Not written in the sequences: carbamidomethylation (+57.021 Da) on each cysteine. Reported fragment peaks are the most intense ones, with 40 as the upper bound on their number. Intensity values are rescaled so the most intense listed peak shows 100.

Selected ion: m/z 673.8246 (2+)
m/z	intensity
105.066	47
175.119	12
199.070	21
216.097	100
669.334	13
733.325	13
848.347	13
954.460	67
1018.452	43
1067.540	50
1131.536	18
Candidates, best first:
1) SQLGLDM(+15.99)FTYR (confidence 99%)
Mods: oxidation on M7
Chemical formula: C59H91N15O19S
Calculated mass: 1345.6336 Da
Share of listed intensity explained: 85%
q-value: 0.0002
From protein: Probable acetate kinase (CHLRE_17g709850v5, A0A2K3CPG8)
Residues: 305-315
Protein's organism: Chlamydomonas reinhardtii
Residues whose order the peaks leave open: S1-Q2, G4-L5, M7-Y10
Annotation:
ion	m/z
b_2	216.097
y_8-CH4SO	954.460
y_9-CH4SO	1067.540
y_8	1018.452
b_2-NH3	199.070
y_9	1131.536
y_6	848.347
y_5	733.325
y_1	175.119

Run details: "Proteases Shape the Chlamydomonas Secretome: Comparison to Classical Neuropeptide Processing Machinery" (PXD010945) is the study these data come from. Taxon: Chlamydomonas reinhardtii. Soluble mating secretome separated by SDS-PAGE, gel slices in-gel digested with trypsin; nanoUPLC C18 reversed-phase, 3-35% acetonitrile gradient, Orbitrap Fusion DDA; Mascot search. Experimental condition: material: soluble secretome of mating gametes; extract: SDS-PAGE gel slice, tryptic digest. The protein sample was treated with trypsin for digestion. The data come from Orbitrap Fusion.